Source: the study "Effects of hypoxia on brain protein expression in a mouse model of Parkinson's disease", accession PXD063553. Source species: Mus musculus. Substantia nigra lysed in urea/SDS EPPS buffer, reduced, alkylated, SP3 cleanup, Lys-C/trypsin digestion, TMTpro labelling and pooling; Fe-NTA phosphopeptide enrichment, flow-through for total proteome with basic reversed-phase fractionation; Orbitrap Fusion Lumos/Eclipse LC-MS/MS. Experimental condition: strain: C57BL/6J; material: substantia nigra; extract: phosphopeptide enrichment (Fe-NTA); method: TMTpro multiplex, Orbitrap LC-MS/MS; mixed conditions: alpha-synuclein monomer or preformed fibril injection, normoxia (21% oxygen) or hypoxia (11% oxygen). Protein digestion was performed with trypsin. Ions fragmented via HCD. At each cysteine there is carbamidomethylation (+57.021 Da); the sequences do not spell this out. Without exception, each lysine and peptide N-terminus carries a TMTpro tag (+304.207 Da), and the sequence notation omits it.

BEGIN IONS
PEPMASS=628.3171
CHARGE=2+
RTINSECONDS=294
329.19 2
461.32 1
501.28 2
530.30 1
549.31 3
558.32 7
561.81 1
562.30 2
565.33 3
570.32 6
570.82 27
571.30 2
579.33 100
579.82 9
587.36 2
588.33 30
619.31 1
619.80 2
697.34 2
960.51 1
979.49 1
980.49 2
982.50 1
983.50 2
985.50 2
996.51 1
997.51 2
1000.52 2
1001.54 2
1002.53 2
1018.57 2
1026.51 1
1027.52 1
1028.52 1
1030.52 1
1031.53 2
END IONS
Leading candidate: RGS[Phospho]NQGPR
Confidence: good
Modifications: phosphorylation on S3
Peaks accounted for:
579.33: precursor-H3PO4^2+
697.34: y7-H3PO4
587.36: b3-H3PO4
571.30: y5
619.80: precursor-NH3^2+
329.19: y3
461.32: b1
619.31: precursor-H2O^2+